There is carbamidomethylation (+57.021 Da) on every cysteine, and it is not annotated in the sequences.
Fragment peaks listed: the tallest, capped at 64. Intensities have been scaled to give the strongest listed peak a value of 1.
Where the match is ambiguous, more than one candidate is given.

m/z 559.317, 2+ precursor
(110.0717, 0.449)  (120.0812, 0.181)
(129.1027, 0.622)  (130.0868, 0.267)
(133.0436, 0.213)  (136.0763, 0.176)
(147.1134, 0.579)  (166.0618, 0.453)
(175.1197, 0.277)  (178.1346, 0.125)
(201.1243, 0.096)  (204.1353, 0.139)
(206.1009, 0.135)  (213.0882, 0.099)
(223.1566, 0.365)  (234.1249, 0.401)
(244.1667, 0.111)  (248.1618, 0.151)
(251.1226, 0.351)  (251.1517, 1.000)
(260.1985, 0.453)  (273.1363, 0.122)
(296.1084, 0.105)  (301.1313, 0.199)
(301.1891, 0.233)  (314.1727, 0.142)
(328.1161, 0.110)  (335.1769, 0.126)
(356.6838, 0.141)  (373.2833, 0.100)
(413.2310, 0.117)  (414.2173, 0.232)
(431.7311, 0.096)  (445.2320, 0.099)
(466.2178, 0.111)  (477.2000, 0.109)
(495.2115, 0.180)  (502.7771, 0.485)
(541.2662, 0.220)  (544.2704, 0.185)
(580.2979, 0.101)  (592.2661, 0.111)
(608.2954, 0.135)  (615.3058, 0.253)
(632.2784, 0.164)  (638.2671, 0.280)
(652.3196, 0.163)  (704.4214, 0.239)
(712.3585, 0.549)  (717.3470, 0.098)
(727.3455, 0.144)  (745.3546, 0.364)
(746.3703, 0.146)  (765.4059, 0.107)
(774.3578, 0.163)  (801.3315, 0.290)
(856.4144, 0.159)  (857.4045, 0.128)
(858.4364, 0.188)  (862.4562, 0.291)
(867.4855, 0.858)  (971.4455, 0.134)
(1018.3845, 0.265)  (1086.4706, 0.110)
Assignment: LHYTTEIIK (99%)
Modified residues: none
Elemental formula: C52H84N12O15
Order taken from the database: T4-E6
Ions assigned:
y1+ 147.1134
y2+ 260.1985
y3+ 373.2833
y6+ 704.4214
y7+ 867.4855
y8++ 502.7771
b2+ 251.1517
b3+ 414.2173
b6+ 745.3546
b7+ 858.4364
y1-H2O+ 129.1027
y1-NH3+ 130.0868
b6-H2O+ 727.3455
a2+ 223.1566
internal TTEI 445.2320
internal YTTE 495.2115
Imm-H 110.0717
Imm-Y 136.0763
Likely also present: VGCYGDMMGK (2+, m/z 559.23): y2+ 204.1353, y3+ 335.1769, y4+ 466.2178, y6+ 638.2671, y7+ 801.3315, y9+ 1018.3845

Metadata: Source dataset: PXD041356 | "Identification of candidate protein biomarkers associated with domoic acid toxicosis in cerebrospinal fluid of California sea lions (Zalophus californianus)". Sample source (organism): Zalophus californianus. Sample details: material: cerebrospinal fluid; setting: stranded animals in rehabilitation, collected post-mortem. Digestion was done with trypsin. Acquisition instrument: Orbitrap Fusion Lumos.